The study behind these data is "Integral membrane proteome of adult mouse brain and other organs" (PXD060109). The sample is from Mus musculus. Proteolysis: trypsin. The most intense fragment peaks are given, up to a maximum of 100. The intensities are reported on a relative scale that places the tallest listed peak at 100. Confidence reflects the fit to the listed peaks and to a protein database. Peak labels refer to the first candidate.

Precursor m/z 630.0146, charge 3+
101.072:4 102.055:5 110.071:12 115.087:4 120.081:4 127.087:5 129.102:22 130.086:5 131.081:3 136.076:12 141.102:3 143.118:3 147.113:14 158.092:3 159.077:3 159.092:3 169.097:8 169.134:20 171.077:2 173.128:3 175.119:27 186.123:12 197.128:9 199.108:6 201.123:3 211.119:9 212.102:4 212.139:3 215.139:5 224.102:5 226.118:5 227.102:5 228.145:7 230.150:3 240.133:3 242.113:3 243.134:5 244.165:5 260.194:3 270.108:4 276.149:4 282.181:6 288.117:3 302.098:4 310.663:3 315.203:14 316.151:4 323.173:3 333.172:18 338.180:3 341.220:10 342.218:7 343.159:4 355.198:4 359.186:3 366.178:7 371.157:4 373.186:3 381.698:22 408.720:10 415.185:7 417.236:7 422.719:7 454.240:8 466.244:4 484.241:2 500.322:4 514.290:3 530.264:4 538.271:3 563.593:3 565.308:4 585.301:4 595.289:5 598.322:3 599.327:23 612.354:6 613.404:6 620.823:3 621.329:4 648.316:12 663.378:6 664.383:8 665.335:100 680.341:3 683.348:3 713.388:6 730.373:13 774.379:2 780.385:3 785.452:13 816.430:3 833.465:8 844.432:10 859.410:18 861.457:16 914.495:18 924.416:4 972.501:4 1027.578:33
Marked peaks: 147.11 -> y1 +K, 315.20 -> y3 +PA, 500.32 -> y4 +K[+57.0215], 613.40 -> y5 +L, 785.45 -> y7 +GD, 914.50 -> y8 +E, 1027.58 -> y9 +I, 514.29 -> y9++, 612.35 -> y11++ +PV, 228.15 -> b2 +AR, 454.24 -> b4 +PE, 276.15 -> b5++ +P, 665.34 -> b6 +N, 333.17 -> b6++, 381.70 -> b7++ +P, 861.46 -> b8 +V, 129.10 -> y1-H2O, 130.09 -> y1-NH3, 201.12 -> y2-NH3, 211.12 -> b2-NH3, 648.32 -> b6-NH3, 373.19 -> b7-NH3++, 844.43 -> b8-NH3, 422.72 -> b8-NH3++, 833.47 -> a8, 141.10 -> internal PA-CO, 169.10 -> internal PA, 169.13 -> internal PV-CO, 197.13 -> internal PV, 199.11 -> internal PE-CO, 212.10 -> internal PN, 215.14 -> internal IE-CO, 227.10 -> internal PE, 243.13 -> internal IE, 302.10 -> internal EGD, 415.19 -> internal IEGD, 102.06 -> imm. E
Possible sequences:
1. ARPEPNPVIEGDLK[+57.0215]PAK - probable, 90%
Molecular formula: C83H138N24O26; Precursor error: +0.3 ppm; Intensity explained: 56%; Bonds covered: 12 of 16; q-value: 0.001; Protein's organism: Mus musculus; Precursor neutral mass: 1887.022 Da; Order taken from the database: A1-R2, P3-E4, G11-D12, P15-A16